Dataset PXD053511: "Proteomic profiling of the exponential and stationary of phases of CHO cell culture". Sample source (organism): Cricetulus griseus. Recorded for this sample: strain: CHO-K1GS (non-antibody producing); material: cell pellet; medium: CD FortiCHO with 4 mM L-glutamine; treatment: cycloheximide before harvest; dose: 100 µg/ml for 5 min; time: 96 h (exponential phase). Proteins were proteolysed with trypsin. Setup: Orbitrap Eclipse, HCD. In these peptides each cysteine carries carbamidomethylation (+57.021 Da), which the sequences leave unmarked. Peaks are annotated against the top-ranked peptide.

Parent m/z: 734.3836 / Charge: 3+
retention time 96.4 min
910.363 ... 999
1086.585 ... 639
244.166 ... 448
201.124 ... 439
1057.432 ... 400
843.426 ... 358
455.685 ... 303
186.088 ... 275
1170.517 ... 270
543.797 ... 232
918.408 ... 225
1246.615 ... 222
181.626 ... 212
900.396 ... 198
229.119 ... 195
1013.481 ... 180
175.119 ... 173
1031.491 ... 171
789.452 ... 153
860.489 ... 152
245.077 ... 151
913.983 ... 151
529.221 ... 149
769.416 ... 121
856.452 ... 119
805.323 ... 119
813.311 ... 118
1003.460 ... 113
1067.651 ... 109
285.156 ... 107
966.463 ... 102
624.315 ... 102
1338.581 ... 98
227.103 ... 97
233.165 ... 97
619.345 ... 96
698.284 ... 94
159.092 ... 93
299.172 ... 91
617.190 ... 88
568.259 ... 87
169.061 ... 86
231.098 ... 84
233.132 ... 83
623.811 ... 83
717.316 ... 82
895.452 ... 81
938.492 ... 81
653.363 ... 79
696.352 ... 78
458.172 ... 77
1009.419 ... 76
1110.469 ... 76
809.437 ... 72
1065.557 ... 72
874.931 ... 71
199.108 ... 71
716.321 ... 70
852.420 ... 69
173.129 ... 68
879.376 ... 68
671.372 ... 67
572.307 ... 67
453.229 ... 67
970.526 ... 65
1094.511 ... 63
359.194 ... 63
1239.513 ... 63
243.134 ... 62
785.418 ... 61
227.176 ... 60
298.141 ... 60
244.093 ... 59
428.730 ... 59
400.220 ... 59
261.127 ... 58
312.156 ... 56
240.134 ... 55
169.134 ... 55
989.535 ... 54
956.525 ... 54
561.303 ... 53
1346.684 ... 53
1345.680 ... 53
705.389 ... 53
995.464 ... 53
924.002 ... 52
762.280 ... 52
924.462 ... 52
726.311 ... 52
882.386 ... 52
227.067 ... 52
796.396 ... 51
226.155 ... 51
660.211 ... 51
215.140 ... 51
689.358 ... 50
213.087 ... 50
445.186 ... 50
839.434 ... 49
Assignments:
- y10, 1086.59
- y2, 244.17
- b2, 186.09
- y10²⁺, 543.80
- y11, 1246.62
- y7, 789.45
- y8, 860.49
- b9, 856.45
- internal AVN, 285.16
- y11²⁺ 13C, 624.32
- y5, 619.35
- b3, 299.17
- b2-NH3, 169.06
- y11²⁺, 623.81
- b10-NH3, 938.49
- b7-H2O, 653.36
- internal CPEA, 458.17
- b7, 671.37
- b6, 572.31
- y3, 359.19
- b8, 785.42
- internal PEA, 298.14
- b4, 400.22
- y9, 989.54
- y12 13C, 1346.68
- y12, 1345.68
- y2-H2O, 226.16
- internal NAVC, 445.19
- b9-NH3, 839.43
Likeliest peptide: GQLTTAVNAVCPEAGLFLDPK
P(correct): 99%
Alternative assignments: none in contention
Formula: C97H157N25O31S | Calculated mass: 2200.1198 Da | Explained intensity: 30% | Stretches of unproven order: G1-Q2, T5-A6, G15-L16, F17-L18, P20-K21